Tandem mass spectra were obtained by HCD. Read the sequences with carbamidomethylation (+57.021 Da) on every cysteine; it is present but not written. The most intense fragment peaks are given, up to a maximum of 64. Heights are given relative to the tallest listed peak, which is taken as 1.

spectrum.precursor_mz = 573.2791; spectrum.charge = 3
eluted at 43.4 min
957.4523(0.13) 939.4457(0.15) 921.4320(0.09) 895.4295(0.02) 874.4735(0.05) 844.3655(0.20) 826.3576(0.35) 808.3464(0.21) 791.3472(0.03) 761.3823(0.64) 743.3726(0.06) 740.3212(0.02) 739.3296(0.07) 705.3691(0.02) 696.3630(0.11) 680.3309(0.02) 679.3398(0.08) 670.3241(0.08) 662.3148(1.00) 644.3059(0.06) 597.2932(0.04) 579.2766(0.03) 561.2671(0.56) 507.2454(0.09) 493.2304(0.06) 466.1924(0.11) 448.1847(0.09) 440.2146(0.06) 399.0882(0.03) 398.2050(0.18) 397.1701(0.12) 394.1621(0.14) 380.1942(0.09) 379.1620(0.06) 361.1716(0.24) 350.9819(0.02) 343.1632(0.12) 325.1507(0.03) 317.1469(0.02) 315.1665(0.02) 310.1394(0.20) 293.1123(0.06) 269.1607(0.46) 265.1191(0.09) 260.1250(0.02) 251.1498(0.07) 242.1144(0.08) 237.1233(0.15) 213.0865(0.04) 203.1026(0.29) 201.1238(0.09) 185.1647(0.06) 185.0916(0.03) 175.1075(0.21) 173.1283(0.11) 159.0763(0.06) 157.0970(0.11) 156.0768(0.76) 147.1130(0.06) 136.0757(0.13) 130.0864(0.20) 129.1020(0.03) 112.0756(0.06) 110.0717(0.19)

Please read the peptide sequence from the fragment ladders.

Precursor record: m/z 573.2791 | charge 3+ | neutral mass 1716.815 Da.

y ions, from the C-terminus, starting at water plus a proton (19.018):
y1 156.0768: +137.0590 = H
y2 269.1607: +113.0839 = L/I
y3 398.2050: +129.0443 = E
y4 561.2671: +163.0621 = Y
y5 662.3148: +101.0477 = T
y6 761.3823: +99.0675 = V
y7 874.4735: +113.0912 = L/I
From the final y ion to the full peptide (MH+): 843.35 = a stretch that the mass alone does not identify

b series (read from the N-terminus; start 1.007, a proton):
b2 203.1026: +202.0953 = perhaps A + M, or T + T (order unknown)
b3 260.1250: +57.0224 = G
b4 361.1716: +101.0466 = T
b? 844.3655: +483.1939 = a stretch that the mass alone does not identify
b? 957.4523: +113.0868 = L/I

The steps fix (202.0953 Da)GT(483.1939 Da)LVTYELH, where a mass stands for residues that they leave open. Mass does not tell L from I, so L stands for either.

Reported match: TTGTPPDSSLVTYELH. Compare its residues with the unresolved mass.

Gap 202.0953 -> TT (202.095)
Gap 483.1939 -> PPDSS (483.197)
Peptide mass: 1716.821 Da (calculated).

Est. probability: 99%
Fragment assignments: 110.0717 [immonium H], 136.0757 [immonium Y], 156.0768 [y1], 159.0763 [TG internal], 173.1283 [SL-CO internal], 175.1075 [a2], 185.0916 [b2-H2O], 201.1238 [SL internal], 203.1026 [b2], 213.0865 [PD internal], 237.1233 [TY-CO internal], 242.1144 [b3-H2O], 251.1498 [y2-H2O], 260.1250 [b3], 265.1191 [TY internal], 269.1607 [y2], 293.1123 [YE internal], 310.1394 [PPD internal], 343.1632 [b4-H2O], 361.1716 [b4], 380.1942 [y3-H2O], 394.1621 [TYE internal], 397.1701 [PPDS internal], 398.2050 [y3], 440.2146 [b5-H2O], 493.2304 [VTYE internal], 507.2454 [TYEL internal], 561.2671 [y4], 644.3059 [y5-H2O], 662.3148 [y5], 670.3241 [y12-H2O^2], 679.3398 [y12^2], 739.3296 [b8-H2O], 743.3726 [y6-H2O], 761.3823 [y6], 826.3576 [b9-H2O], 844.3655 [b9], 874.4735 [y7], 939.4457 [b10-H2O], 957.4523 [b10]